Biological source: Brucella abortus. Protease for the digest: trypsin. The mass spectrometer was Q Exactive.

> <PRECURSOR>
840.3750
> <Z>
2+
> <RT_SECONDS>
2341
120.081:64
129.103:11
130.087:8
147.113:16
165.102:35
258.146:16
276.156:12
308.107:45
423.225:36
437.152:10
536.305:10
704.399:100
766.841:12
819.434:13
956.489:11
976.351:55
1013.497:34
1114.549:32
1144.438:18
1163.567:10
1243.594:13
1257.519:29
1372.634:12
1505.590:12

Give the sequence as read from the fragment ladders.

The precursor at m/z 840.3750, charge 2+, has a neutral mass of 1678.735 Da.

Stepping through the y ions from the C-terminus, beginning from water plus a proton (19.018):
y1 147.113: +128.095 = K
y2 276.156: +129.043 = E
y3 423.225: +147.069 = F
y4 536.305: +113.080 = L/I
y6 704.399: +168.094 = a gap consistent with A + P
y7 819.434: +115.035 = D
y8 956.489: +137.055 = H
y9 1013.497: +57.008 = G
y10 1114.549: +101.052 = T
y11 1243.594: +129.045 = E
y12 1372.634: +129.040 = E
Remaining mass between the last y ion and MH+: 307.11 = a gap consistent with C(+57.02) + F

b fragments, read from the N-terminus, starting with one proton (1.007):
b2 308.107: +307.100 = a gap consistent with C(+57.02) + F
b3 437.152: +129.045 = E
b 976.351: +539.199 = residues left unassigned
b 1144.438: +168.087 = a gap consistent with A + P
b 1257.519: +113.081 = L/I
What is left from the last b ion to MH+ less water: 404.21 = residues left unassigned

Reading, N- to C-terminus: {307.100}EETGHD{168.087}LFEK (unresolved stretches are given as masses). L = Leu or Ile.

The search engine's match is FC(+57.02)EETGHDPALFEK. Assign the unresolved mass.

FC(+57.02) weighs 307.099, for the gap of 307.100.
PA weighs 168.090, for the gap of 168.087.
Its calculated mass is 1678.730 Da, and the precursor gives 1678.735.

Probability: 99%
Fragment ions: y1 = 147.11; y2 = 276.16; y3 = 423.23; y4 = 536.31; y6 = 704.40; y7 = 819.43; y8 = 956.49; y9 = 1013.50; y10 = 1114.55; y11 = 1243.59; y12 = 1372.63; y13^2+ = 766.84; b2 = 308.11; b3 = 437.15; b8 = 976.35; b10 = 1144.44; b11 = 1257.52; y1-H2O = 129.10; y1-NH3 = 130.09; y2-H2O = 258.15; F immonium = 120.08